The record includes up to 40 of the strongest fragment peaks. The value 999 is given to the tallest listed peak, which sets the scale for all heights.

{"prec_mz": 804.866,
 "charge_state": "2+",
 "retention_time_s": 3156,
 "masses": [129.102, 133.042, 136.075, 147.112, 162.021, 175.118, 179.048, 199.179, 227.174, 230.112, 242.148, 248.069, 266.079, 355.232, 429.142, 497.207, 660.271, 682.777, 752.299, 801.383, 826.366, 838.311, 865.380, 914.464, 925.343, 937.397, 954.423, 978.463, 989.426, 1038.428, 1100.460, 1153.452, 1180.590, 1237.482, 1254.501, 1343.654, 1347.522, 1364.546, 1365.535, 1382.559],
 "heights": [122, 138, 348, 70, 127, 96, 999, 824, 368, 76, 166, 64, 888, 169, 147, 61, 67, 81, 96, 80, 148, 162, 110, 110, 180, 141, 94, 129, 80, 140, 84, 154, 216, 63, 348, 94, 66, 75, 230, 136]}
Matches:
1) ILQTDLSHSGQYSC(cam) (0.99)
Modifications: carbamidomethylation on C14 | Molecular formula: C67H105N19O25S | Calculated monoisotopic mass: 1607.7250 Da | Explained intensity: 78% | Backbone bonds with an ion: 9 of 13 | From protein: Titin (Ttn, A2ASS6) | Residues: 7122-7135 | Species: Mus musculus | Observed mass: 1607.717 Da | Stretches of unproven order: H8-Q11
Peak annotations: {"imm C(cam)": 133.042, "imm Y": 136.075, "y1": 179.048, "a2": 199.179, "b2": 227.174, "int QT": 230.112, "int LQ": 242.148, "y2-H2O": 248.069, "y2": 266.079, "b3": 355.232, "y3": 429.142, "y12-H2O^2": 682.777, "y7": 838.311, "y8": 925.343, "y9": 1038.428, "y10": 1153.452, "b11": 1180.590, "y11-NH3": 1237.482, "y11": 1254.501, "b12": 1343.654, "y12-H2O": 1364.546, "y12-NH3": 1365.535, "y12": 1382.559}

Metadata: The sample was taken from Mus musculus. The protein sample was treated with trypsin for digestion. Acquisition details: instrument Q Exactive HF, fragmentation HCD.